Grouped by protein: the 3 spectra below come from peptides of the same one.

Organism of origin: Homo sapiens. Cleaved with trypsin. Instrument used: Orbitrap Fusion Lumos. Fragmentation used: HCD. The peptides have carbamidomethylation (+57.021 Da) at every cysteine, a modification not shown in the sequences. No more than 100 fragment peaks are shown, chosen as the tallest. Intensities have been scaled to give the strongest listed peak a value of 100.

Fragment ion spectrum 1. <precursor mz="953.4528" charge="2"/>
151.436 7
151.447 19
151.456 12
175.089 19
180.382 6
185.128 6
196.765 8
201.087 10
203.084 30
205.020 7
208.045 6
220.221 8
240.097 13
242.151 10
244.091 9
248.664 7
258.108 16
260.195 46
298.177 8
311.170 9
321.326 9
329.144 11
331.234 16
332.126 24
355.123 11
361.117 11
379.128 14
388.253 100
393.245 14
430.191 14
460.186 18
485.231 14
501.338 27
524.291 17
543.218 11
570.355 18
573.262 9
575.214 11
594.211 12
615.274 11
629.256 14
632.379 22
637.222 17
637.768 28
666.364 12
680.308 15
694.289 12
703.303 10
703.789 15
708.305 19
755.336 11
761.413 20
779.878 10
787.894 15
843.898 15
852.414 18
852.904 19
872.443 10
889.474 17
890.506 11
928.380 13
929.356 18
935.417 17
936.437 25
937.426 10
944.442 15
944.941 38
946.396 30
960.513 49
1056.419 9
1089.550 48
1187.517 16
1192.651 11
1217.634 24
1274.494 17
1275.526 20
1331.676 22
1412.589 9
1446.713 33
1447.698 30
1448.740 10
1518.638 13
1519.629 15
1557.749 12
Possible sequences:
#1 MAEQDNKEAQEMIGALK: 99%
Annotation: y4 at 388.253 | y9 at 960.513 | y10 at 1089.550 | y2 at 260.195 | precursor-NH3^2 at 944.941 | y13 at 1446.713 | b8 at 946.396 | b2 at 203.084 | b11^2 at 637.768 | y5 at 501.338 | b3 at 332.126 | y11 at 1217.634 | y6 at 632.379 | y12 at 1331.676 | y7 at 761.413 | a2 at 175.089 | y15^2 at 852.414 | b4 at 460.186 | b8-NH3 at 929.356 | y8 at 889.474 | int EQ at 258.108 | y3 at 331.234 | precursor-H2O^2 at 944.442 | y14^2 at 787.894 | b13+i at 1519.629 | y15-NH3^2 at 843.898 | b11-NH3^2 at 629.256 | int EQ-H2O at 240.097 | b13 at 1518.638 | b8-H2O at 928.380 | y14-NH3 at 1557.749 | y12^2 at 666.364 | b12-H2O^2 at 694.289 | b5 at 575.214 | int AEQ at 329.144 | int IGA at 242.151 | y8-NH3 at 872.443 | int AE at 201.087 | b12^2 at 703.303 | int QD at 244.091 | int AL at 185.128

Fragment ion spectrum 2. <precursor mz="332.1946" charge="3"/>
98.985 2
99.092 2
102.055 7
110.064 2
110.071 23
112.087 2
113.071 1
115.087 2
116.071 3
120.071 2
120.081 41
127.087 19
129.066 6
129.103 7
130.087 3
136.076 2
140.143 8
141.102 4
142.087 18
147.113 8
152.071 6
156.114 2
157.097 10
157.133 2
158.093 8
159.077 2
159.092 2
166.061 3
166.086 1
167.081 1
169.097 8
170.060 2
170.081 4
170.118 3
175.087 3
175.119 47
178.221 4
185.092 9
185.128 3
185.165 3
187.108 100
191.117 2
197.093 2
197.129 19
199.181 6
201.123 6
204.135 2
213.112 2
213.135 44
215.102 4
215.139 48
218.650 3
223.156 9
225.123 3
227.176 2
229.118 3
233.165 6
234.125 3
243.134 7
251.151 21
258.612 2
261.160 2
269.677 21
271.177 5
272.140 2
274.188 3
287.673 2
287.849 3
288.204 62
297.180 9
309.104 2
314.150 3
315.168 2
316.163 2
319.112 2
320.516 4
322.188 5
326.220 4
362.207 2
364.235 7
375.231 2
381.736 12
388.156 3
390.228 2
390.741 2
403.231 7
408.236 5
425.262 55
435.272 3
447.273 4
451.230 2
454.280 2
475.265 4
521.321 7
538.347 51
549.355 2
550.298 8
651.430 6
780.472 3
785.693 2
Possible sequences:
#1 DVEILHLR: 99%
Annotation: a2 at 187.108 | y2 at 288.204 | y3 at 425.262 | y4 at 538.347 | int EI-CO at 215.139 | y1 at 175.119 | y3^2 at 213.135 | imm H at 110.071 | int LH at 251.151 | y4^2 at 269.677 | y6-H2O^2 at 381.736 | int LH-CO at 223.156 | y1-NH3 at 158.093 | int EI at 243.134 | imm E at 102.055 | y4-NH3 at 521.321 | int ILH at 364.235 | int VE-CO at 201.123 | y5 at 651.430 | int IL-CO at 199.181 | y3-NH3 at 408.236 | y2-NH3 at 271.177 | y5^2 at 326.220 | b2 at 215.102 | y6 at 780.472 | int EI-H2O at 225.123 | int VE at 229.118 | int IL at 227.176 | y6^2 at 390.741 | imm R-NH3 at 112.087 | b2-H2O at 197.093

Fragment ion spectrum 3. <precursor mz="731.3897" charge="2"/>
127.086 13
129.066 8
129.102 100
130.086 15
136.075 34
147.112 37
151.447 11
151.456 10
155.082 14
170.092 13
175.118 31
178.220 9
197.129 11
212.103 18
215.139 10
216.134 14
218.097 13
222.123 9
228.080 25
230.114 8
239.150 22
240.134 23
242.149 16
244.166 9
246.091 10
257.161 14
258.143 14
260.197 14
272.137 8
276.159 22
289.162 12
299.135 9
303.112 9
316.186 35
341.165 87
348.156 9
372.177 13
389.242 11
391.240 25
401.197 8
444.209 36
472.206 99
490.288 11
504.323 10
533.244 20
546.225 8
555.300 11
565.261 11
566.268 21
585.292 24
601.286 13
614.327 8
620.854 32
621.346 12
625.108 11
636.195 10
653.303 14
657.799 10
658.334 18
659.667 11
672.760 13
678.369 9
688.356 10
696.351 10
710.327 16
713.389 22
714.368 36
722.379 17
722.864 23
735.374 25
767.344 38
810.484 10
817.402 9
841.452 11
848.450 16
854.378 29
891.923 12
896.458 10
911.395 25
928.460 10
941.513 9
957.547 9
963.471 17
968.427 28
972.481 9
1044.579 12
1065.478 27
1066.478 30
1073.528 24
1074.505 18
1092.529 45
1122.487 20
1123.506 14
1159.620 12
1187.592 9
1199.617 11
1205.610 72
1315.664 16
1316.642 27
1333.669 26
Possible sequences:
#1 KQIEDLNMTLEK: 90%
Annotation: y1-H2O at 129.102 | int EDLN at 472.206 | y10 at 1205.610 | y9 at 1092.529 | y1 at 147.112 | y11-NH3 at 1316.642 | y11 at 1333.669 | y6 at 735.374 | b10-NH3^2 at 585.292 | b9 at 1073.528 | precursor-NH3^2 at 722.864 | b2-NH3 at 240.134 | b2-H2O at 239.150 | y2 at 276.159 | b11^2 at 658.334 | y9-H2O at 1074.505 | precursor-H2O^2 at 722.379 | y8 at 963.471 | b11 at 1315.664 | y7 at 848.450 | y1-NH3 at 130.086 | y2-H2O at 258.143 | b2 at 257.161 | b7 at 841.452 | y4 at 490.288 | y3 at 389.242 | b8 at 972.481 | y10-H2O at 1187.592

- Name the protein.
  Cytospin-A (SPECC1L, Q69YQ0).

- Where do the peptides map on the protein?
  DVEILHLR (196-203), MAEQDNKEAQEMIGALK (522-538), KQIEDLNMTLEK (660-671).

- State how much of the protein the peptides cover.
  They cover 37 of 1117 residues (3%).